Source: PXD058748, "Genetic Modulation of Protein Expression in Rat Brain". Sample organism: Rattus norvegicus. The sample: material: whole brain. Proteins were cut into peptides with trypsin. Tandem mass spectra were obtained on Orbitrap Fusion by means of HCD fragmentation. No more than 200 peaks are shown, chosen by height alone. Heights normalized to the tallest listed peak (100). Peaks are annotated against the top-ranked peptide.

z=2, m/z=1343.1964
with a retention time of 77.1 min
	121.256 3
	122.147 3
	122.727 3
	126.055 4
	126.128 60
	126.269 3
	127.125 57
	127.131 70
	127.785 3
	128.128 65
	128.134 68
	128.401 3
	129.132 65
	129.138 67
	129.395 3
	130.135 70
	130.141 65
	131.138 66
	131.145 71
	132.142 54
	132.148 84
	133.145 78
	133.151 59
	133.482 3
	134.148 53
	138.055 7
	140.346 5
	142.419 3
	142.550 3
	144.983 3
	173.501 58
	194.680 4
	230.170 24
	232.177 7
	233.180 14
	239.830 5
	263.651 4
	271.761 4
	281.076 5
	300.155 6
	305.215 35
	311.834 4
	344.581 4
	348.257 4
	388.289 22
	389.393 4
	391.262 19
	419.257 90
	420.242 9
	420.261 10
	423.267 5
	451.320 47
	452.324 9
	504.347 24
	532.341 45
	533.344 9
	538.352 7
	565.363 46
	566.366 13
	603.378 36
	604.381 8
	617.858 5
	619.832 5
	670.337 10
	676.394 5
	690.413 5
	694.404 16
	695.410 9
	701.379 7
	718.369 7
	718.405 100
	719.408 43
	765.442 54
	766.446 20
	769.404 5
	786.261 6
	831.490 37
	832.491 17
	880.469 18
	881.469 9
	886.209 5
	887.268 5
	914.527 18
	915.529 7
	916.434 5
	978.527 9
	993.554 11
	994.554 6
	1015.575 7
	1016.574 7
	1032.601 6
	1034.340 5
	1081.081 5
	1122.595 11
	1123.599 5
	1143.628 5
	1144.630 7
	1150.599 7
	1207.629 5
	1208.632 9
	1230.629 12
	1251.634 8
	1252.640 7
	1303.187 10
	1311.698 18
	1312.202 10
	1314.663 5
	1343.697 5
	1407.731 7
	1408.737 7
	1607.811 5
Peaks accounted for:
mz,ion
451.320,y1+
565.363,y2+
694.404,y3+
765.442,y4+
880.469,y5+
993.554,y6+
1122.595,y7+
1251.634,y8+
1407.731,y10+
419.257,b1+
532.341,b2+
603.378,b3+
718.405,b4+
831.490,b5+
978.527,b6+
1207.629,b8+
676.394,y3-H2O+
701.379,b4-NH3+
914.527,b6-CH4SO+
1015.575,b7-CH4SO+
1143.628,b8-CH4SO+
391.262,a1+
504.347,a2+
690.413,a4+
300.155,int. IAD
305.215,cleaved tag
126.128,reporter
127.125,reporter
127.131,reporter
128.128,reporter
128.134,reporter
129.132,reporter
129.138,reporter
130.135,reporter
130.141,reporter
131.138,reporter
131.145,reporter
132.142,reporter
132.148,reporter
133.145,reporter
133.151,reporter
134.148,reporter
420.261,b1+ 13C
452.324,y1+ 13C
533.344,b2+ 13C
566.366,y2+ 13C
604.381,b3+ 13C
695.410,y3+ 13C
719.408,b4+ 13C
766.446,y4+ 13C
832.491,b5+ 13C
881.469,y5+ 13C
915.529,b6-CH4SO+ 13C
994.554,y6+ 13C
1016.574,b7-CH4SO+ 13C
1123.599,y7+ 13C
1144.630,b8-CH4SO+ 13C
1252.640,y8+ 13C
1408.737,y10+ 13C
Proposed sequence: (tmtpro)-NIADLM(ox)TQAGVEELDAENK(tmtpro) (99%)
Modifications: a TMTpro tag on the N-terminus, oxidation on M6 and a TMTpro tag on K19
Error: -1.5 ppm
Cleavages seen: 16 of 18
Stretches of unproven order: T7-Q8, G10-V11